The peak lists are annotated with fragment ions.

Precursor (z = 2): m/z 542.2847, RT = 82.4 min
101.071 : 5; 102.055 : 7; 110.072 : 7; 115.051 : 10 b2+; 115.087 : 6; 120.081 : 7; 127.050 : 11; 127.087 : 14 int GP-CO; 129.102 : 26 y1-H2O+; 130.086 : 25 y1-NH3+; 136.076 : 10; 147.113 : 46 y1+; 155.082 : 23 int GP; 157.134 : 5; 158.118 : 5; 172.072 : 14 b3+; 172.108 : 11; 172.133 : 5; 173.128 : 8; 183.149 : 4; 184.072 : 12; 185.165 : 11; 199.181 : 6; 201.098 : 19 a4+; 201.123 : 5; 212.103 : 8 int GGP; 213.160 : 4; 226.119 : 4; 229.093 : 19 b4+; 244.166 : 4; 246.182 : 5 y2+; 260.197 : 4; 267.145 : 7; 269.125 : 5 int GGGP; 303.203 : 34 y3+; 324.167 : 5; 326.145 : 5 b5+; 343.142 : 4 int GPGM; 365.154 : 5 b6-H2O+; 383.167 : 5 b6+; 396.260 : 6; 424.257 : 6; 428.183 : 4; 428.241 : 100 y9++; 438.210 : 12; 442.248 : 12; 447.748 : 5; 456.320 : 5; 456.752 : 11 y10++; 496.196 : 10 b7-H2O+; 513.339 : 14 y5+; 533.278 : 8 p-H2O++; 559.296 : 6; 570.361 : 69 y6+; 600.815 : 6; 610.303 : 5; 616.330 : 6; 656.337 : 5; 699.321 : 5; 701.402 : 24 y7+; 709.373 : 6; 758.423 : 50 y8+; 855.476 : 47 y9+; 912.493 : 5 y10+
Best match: GGGGPGMGPIGVK
Est. probability: 0.99
Mods: none
Formula: C46H78N14O14S
Share of listed intensity explained: 71%
Bond coverage: 10 of 12
From protein: Glycine dehydrogenase (decarboxylating), mitochondrial (GLDC, P23378)
Protein's organism: Homo sapiens
Measured neutral mass: 1082.555 Da

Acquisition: Sampled organism(s): Homo sapiens. Ions fragmented via HCD.